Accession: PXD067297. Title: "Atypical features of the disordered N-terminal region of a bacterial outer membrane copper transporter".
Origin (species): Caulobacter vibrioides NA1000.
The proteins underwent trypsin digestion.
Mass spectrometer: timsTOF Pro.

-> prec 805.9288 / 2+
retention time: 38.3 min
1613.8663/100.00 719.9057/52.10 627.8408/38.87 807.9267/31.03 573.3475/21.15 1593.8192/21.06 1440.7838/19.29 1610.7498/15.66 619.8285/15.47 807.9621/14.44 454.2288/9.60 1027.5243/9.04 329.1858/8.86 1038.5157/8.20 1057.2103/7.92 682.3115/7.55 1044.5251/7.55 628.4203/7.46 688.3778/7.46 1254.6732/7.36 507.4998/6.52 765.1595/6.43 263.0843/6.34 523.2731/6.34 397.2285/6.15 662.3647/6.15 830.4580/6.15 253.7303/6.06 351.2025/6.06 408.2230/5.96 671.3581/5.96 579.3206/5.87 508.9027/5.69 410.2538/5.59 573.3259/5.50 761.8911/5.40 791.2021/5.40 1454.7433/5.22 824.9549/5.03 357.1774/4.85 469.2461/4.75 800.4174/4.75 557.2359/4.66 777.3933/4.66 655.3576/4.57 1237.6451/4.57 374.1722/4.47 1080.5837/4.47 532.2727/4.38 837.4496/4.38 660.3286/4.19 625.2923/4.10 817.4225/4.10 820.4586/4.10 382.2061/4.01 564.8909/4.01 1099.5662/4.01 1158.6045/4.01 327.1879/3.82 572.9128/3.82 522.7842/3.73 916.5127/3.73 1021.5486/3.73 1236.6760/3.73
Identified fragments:
* 357.1774 = b4
* 454.2288 = b5
* 522.7842 = y8++
* 573.3475 = y4
* 579.3206 = y9++
* 627.8408 = y10++
* 671.3581 = y5-NH3
* 688.3778 = y5
* 719.9057 = y12++
* 817.4225 = y6
* 1027.5243 = y8-NH3
* 1038.5157 = b10
* 1044.5251 = y8
* 1236.6760 = y10-H2O
* 1237.6451 = y10-NH3
* 1254.6732 = y10
Potential peptides: {"GDIAPINIEDELRR": "99%"}
Modifications: none
Chemical formula: C68H115N21O24
Theoretical neutral mass: 1609.8424 Da
Precursor error: +0.4 ppm
Intensity explained: 31%
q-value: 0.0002
Species: Caulobacter vibrioides
Observed mass: 1609.843 Da
Stretches of unproven order: G1-D2, I3-A4, N7-I8, E11-R14